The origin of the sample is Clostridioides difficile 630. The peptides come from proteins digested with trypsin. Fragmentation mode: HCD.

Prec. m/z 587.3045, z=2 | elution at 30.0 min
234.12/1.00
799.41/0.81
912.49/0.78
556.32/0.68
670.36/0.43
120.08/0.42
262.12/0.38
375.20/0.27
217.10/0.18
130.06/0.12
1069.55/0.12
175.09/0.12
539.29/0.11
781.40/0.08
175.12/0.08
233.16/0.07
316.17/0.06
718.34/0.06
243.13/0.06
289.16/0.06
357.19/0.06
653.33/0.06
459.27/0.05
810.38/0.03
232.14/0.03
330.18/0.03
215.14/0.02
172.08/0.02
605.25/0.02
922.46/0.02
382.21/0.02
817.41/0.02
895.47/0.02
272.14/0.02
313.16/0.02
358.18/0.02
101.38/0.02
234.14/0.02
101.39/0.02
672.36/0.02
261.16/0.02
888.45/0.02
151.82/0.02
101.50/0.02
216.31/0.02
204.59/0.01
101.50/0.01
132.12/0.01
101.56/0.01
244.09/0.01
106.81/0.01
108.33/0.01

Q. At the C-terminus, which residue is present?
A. Arginine, i.e. R.

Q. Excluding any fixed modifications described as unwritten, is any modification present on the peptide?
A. None to report.

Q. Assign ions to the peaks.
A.
m/z 175.12: y1
m/z 289.16: y2
m/z 459.27: y4
m/z 556.32: y5
m/z 670.36: y6
m/z 799.41: y7
m/z 912.49: y8
m/z 262.12: b2
m/z 375.20: b3
m/z 272.14: y2-NH3
m/z 539.29: y5-NH3
m/z 653.33: y6-NH3
m/z 781.40: y7-H2O
m/z 895.47: y8-NH3
m/z 357.19: b3-H2O
m/z 234.12: a2
m/z 215.14: IE-CO internal
m/z 233.16: FI-CO internal
m/z 243.13: IE internal
m/z 244.09: EN internal
m/z 261.16: FI internal
m/z 382.21: NPGL internal
m/z 120.08: F immonium

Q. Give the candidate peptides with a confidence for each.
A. {"NFIENPGLNR": 0.99}

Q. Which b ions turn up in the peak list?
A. b2 and b3.

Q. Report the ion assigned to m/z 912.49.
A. That peak, m/z 912.49, is y8: the last 8 residues (IENPGLNR), charge 1+.

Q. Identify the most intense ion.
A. m/z 234.12 is assigned as a2, that is, the first 2 residues (NF), charge 1+, minus CO.